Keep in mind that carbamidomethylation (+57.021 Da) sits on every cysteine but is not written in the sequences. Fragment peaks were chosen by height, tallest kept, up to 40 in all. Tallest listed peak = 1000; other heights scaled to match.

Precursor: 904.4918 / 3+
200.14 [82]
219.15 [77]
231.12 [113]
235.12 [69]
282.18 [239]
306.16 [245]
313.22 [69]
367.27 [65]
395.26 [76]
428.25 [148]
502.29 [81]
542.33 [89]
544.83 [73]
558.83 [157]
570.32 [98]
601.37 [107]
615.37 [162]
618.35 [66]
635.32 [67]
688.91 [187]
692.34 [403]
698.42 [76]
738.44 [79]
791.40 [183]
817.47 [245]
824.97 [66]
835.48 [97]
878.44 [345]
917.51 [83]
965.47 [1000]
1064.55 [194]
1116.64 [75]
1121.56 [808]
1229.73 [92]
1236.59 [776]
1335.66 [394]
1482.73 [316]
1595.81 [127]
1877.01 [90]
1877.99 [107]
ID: unassigned
Measured neutral mass: 2710.454 Da

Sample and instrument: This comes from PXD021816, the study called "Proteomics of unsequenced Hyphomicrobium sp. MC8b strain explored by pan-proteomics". The origin of the sample is Hyphomicrobium sp. MC8b. Sample details: strain: MC8b; material: cells; medium: mineral minimal medium; time: exponential phase; genome: PRJEB40967. The digestion used trypsin. Recorded on Q Exactive HF.